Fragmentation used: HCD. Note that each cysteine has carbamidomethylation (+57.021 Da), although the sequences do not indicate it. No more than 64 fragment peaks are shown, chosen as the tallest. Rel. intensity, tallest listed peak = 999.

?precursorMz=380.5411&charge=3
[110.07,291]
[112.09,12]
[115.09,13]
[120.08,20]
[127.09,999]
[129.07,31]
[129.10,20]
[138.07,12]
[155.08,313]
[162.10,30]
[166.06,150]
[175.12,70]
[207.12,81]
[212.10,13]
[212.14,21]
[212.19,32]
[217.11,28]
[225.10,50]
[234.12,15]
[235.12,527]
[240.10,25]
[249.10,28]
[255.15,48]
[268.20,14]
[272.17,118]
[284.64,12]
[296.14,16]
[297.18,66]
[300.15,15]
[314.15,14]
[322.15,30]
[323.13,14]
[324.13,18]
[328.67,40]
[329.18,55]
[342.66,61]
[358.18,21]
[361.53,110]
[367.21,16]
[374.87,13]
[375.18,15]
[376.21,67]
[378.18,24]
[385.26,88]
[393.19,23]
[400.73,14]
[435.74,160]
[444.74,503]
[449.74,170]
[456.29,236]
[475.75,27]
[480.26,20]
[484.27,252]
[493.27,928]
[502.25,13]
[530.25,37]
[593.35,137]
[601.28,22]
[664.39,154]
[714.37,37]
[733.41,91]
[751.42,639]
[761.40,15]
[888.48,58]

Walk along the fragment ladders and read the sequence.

The precursor appears at m/z 380.5411 with charge 3+; its neutral mass is 1138.601 Da.

The y-ion series, read from the C-terminus, with a start of 19.018 (water plus a proton):
y1 175.12: +156.10 = R
y2 272.17: +97.05 = P
y3 385.26: +113.09 = L/I
y4 456.29: +71.03 = A
y5 593.35: +137.06 = H
y6 664.39: +71.04 = A
y7 751.42: +87.03 = S
y8 888.48: +137.06 = H
MH+ - last y ion: 251.13 = an unassigned stretch

So far the sequence reads <251.13>HSAHALPR, with masses in place of the unread parts. L is written for L/I.

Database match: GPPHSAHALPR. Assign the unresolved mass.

- GPP: calculated 251.127, observed 251.13
Total: 1138.600 Da calculated, 1138.601 Da from the precursor.

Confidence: 99%
Explained peaks:
- 175.12: y1
- 272.17: y2
- 385.26: y3
- 456.29: y4
- 593.35: y5
- 297.18: y5++
- 664.39: y6
- 751.42: y7
- 376.21: y7++
- 888.48: y8
- 444.74: y8++
- 493.27: y9++
- 329.18: y9+++
- 361.53: y10+++
- 155.08: b2
- 342.66: b7++
- 378.18: b8++
- 255.15: y2-NH3
- 733.41: y7-H2O
- 367.21: y7-H2O++
- 435.74: y8-H2O++
- 484.27: y9-H2O++
- 234.12: b3-H2O
- 127.09: a2
- 374.87: precursor-NH3+++
- 207.12: PH-CO internal
- 225.10: HS internal
- 235.12: PH internal
- 296.14: HSA internal
- 322.15: PHS internal
- 393.19: PHSA internal
- 530.25: PHSAH internal
- 601.28: PHSAHA internal
- 110.07: imm. H
- 112.09: imm. R-NH3